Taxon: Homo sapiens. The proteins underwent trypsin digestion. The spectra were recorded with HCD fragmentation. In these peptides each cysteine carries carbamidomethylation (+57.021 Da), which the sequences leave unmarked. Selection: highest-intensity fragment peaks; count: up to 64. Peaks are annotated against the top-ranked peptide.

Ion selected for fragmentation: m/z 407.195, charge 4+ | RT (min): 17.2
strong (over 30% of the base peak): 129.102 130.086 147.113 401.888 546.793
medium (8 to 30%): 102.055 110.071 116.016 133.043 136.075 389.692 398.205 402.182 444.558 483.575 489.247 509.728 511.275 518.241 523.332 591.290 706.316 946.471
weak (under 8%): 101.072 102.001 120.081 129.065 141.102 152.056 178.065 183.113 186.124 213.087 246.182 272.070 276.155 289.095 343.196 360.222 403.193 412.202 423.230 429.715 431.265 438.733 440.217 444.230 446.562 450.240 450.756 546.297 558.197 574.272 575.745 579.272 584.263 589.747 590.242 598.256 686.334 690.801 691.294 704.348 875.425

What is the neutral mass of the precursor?
A neutral mass of 1624.751 Da follows from (m/z − 1.00728) × 4.

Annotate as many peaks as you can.
mz,ion
101.072,immonium Q
110.071,immonium H
129.102,y1-18
130.086,y1-17
133.043,a1
147.113,y1
246.182,y2
272.070,b2-17
289.095,b2
343.196,y3-17
360.222,y3
402.182,b3
403.193,b6-18^2+
412.202,b6^2+
431.265,y4
446.562,y11^3+
489.247,y12^3+
509.728,b8-17^2+
518.241,b8^2+
558.197,int. PDCAN
574.272,y5-17
589.747,b9-17^2+
591.290,y5
598.256,b9^2+
686.334,b5
690.801,b11^2+
706.316,y6

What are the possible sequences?
CQLQRHPDCANVK (confidence 0.99)

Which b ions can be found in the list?
b2, b3, b5, b6, b8, b9 and b11.